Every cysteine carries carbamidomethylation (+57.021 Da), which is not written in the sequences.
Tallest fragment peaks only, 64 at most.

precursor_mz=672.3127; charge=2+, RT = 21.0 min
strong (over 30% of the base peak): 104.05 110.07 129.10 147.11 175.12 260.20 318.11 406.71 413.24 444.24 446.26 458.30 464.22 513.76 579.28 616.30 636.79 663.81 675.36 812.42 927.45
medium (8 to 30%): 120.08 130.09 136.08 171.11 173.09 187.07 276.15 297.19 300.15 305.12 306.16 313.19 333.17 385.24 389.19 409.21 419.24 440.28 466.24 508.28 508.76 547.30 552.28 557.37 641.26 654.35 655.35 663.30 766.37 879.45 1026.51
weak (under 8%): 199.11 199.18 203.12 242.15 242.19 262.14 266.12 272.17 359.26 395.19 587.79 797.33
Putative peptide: ADMVDHQQLMR
Est. probability: 99%
PTMs: none
Molecular formula: C54H90N18O18S2
Mass error: -1.0 ppm
Cleavages seen: 10 of 10
Precursor neutral mass: 1342.611 Da
Matched peaks:
  927.45 y7+
  579.28 y9++
  104.05 immonium M
  175.12 y1+
  318.11 b3+
  812.42 y6+
  406.71 y6++
  675.36 y5+
  663.81 p-H2O++ M+1
  636.79 y10++
  513.76 y8++
  110.07 immonium H
  464.22 y7++
  547.30 y4+
  306.16 y2+
  663.30 p-H2O++
  1026.51 y8+
  187.07 b2+
  419.24 y3+
  797.33 b7+
  242.15 int(QL)
  266.12 int(HQ)

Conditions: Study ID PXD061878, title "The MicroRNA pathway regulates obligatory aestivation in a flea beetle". The sample was obtained from Psylliodes chrysocephalus. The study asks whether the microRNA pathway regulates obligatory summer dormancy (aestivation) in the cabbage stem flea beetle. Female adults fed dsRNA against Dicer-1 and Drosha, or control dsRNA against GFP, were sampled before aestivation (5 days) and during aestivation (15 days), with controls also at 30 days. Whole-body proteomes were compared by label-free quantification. The sample: material: whole body, adult females (pool of 4). Cleavage enzyme: trypsin. Instrument: Q Exactive (fragmentation by HCD).